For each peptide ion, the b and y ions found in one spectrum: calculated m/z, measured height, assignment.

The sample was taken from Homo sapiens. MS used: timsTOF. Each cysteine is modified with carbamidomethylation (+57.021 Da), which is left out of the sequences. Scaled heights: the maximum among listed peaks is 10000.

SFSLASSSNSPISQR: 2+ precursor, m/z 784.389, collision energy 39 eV
303.178; 3010 = y2,
322.140; 4854 = b3,
390.210; 1359 = y3,
506.261; 5923 = b5,
593.293; 6021 = b6,
600.346; 1699 = y5,
687.378; 3933 = y6,
767.357; 3496 = b8,
801.421; 3689 = y7,
888.453; 10000 = y8,
968.432; 2233 = b10,
975.485; 4077 = y9,
1062.517; 5049 = y10,
1065.485; 1990 = b11,
1133.555; 3787 = y11,
1333.671; 3301 = y13

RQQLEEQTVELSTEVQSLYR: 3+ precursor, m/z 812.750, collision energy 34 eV
451.266; 3528 = y3,
456.730; 5806 = b7^2+,
498.261; 4197 = y8^2+,
507.254; 3928 = b8^2+,
526.310; 3215 = b4,
538.298; 6382 = y4,
541.777; 3259 = y9^2+,
556.788; 9375 = b9^2+,
598.320; 1295 = y10^2+,
621.310; 2947 = b10^2+,
655.352; 2277 = b5,
666.357; 6650 = y5,
677.852; 2366 = b11^2+,
712.375; 10000 = y12^2+,
721.368; 2947 = b12^2+,
765.425; 1161 = y6,
784.395; 4285 = b6,
885.947; 2722 = b15^2+,
891.449; 3660 = y15^2+,
894.468; 5044 = y7,
912.453; 982 = b7,
949.976; 4822 = b16^2+,
995.516; 1964 = y8,
1013.501; 2277 = b8,
1082.548; 2233 = y9,
1112.569; 3259 = b9,
1195.632; 3394 = y10,
1241.612; 1964 = b10,
1324.674; 580 = y11

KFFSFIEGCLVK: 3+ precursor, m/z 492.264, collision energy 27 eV
510.271; 3054 = b4,
576.317; 3713 = y5,
657.340; 10000 = b5,
705.360; 4910 = y6,
770.424; 3354 = b6,
818.444; 3174 = y7

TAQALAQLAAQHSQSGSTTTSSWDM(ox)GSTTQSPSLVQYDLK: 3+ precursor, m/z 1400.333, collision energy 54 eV
301.151; 6821 = b3,
375.224; 6235 = y3,
485.272; 6118 = b5,
538.287; 6118 = y4,
556.309; 4824 = b6,
666.346; 8354 = y5,
684.367; 5293 = b7,
765.414; 9292 = y6,
868.489; 6821 = b9,
878.498; 5767 = y7,
1062.583; 5527 = y9,
1080.002; 6235 = y19^2+,
1149.615; 6470 = y10,
1157.557; 9766 = b23^2+,
1215.070; 10000 = b24^2+,
1224.565; 9175 = y22^2+,
1275.089; 2235 = y23^2+,
1277.674; 5410 = y11,
1390.632; 5176 = y26^2+,
1479.769; 2118 = y13,
1630.736; 6001 = y30^2+

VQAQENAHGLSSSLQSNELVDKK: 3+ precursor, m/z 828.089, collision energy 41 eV
275.208; 7759 = y2,
299.171; 4294 = b3,
390.235; 8398 = y3,
427.230; 3398 = b4,
466.756; 4487 = y8^2+,
468.220; 10000 = b9^2+,
489.303; 3076 = y4,
587.327; 5386 = y10^2+,
602.387; 2115 = y5,
611.794; 5127 = b12^2+,
655.310; 3398 = b13^2+,
674.359; 9614 = y12^2+,
717.875; 3655 = y13^2+,
731.430; 4680 = y6,
775.882; 5449 = b15^2+,
845.473; 3655 = y7,
871.458; 4102 = y16^2+,
932.505; 3076 = y8,
1028.519; 3333 = y19^2+,
1060.563; 1475 = y9,
1092.548; 3398 = y20^2+,
1128.067; 5835 = y21^2+

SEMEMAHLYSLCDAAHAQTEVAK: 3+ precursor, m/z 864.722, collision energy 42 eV
217.082; 6294 = b2,
218.150; 5039 = y2,
317.218; 9185 = y3,
338.187; 1852 = y6^2+,
348.122; 4666 = b3,
442.235; 7632 = y8^2+,
477.165; 5557 = b4,
477.754; 4963 = y9^2+,
513.272; 8076 = y10^2+,
547.309; 5557 = y5,
570.786; 6372 = y11^2+,
608.205; 4075 = b5,
650.801; 4370 = y12^2+,
675.367; 5850 = y6,
679.243; 9854 = b6,
707.343; 4370 = y13^2+,
726.801; 3408 = b12^2+,
746.404; 7334 = y7,
750.859; 10000 = y14^2+,
784.315; 6372 = b13^2+,
816.302; 5776 = b7,
819.833; 4221 = b14^2+,
832.391; 9409 = y15^2+,
883.463; 10000 = y8,
888.933; 8667 = y16^2+,
923.881; 3926 = b16^2+,
929.386; 5039 = b8,
954.500; 4963 = y9,
957.462; 3926 = y17^2+,
959.400; 4592 = b17^2+,
992.981; 3704 = y18^2+,
1023.429; 2074 = b18^2+,
1025.537; 2148 = y10,
1058.501; 3777 = y19^2+,
1092.449; 1630 = b9,
1123.022; 3186 = y20^2+,
1138.474; 3777 = b20^2+,
1140.564; 3999 = y11,
1179.481; 2815 = b10,
1188.009; 2148 = b21^2+,
1188.543; 6372 = y21^2+,
1223.527; 4741 = b22^2+,
1292.565; 667 = b11,
1300.595; 2444 = y12